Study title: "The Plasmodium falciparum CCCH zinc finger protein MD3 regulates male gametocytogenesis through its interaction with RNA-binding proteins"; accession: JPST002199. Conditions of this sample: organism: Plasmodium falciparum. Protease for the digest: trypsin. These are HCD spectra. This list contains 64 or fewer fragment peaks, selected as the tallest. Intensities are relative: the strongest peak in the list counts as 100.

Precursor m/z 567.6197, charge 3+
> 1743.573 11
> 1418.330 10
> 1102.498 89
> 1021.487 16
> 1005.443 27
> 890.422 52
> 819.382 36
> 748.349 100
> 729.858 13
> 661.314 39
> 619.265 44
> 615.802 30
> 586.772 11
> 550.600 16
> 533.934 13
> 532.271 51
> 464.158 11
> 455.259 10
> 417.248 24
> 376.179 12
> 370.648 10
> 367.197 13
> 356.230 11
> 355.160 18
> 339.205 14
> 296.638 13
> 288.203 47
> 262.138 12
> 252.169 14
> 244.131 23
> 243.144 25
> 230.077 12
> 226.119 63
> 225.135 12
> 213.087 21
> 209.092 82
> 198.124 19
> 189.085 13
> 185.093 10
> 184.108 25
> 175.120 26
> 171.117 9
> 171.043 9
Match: NKIDKPDAASEDELR
Conf.: 0.99
Monoisotopic mass: 1699.8377 Da
Error: -0.2 ppm
Neutral mass: 1699.837 Da
Specificity: one end was not made by the enzyme
Order not fixed by the main ion series: N1-K2
Peak annotations: y6 (748.349); y10 (1102.498); b2-NH3 (226.119); y8 (890.422); y4 (532.271); y2 (288.203); y5 (661.314); y7 (819.382); y11++ (615.802); y9 (1005.443); y1 (175.120); b2 (243.144); y3 (417.248); internal DK (244.131); internal PD (213.087); internal PDAA (355.160); b3-NH3 (339.205); y13++ (729.858); b2-H2O (225.135); b3 (356.230); internal PD-CO (185.093)